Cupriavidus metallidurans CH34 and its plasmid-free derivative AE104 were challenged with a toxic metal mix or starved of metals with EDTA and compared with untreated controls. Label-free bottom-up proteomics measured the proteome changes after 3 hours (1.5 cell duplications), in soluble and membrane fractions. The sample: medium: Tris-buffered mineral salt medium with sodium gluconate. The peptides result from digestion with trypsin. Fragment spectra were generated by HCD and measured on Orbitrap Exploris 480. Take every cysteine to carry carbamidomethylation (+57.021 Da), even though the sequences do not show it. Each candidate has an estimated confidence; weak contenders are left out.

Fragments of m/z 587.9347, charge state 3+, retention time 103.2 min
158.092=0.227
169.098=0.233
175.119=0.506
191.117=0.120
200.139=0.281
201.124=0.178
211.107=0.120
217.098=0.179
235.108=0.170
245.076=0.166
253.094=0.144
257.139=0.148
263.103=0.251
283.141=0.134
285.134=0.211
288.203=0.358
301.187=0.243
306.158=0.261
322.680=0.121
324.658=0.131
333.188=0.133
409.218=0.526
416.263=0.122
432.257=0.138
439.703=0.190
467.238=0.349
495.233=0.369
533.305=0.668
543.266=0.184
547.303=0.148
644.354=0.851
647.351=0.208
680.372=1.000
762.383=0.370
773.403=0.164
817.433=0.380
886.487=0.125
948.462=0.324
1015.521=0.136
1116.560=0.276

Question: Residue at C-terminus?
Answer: R, that is, arginine.

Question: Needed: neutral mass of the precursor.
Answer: The value is 1760.782 Da, the product of (m/z − 1.00728) and 3.

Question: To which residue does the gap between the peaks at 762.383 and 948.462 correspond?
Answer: A difference of 186.079 is observed; it matches tryptophan (W), residue mass 186.079.

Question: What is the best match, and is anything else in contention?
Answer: FDEVADHWDVLEMR, near certain

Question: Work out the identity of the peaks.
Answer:
158.092 → y1-NH3
175.119 → y1
235.108 → a2
263.103 → b2
306.158 → y2
543.266 → y8²⁺
647.351 → y5
762.383 → y6
948.462 → y7

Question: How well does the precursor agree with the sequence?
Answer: The calculated m/z equals 587.9349; accordingly, the error equals -0.3 ppm.

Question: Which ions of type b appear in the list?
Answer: b2.

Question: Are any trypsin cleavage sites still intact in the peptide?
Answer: Missed sites: 0.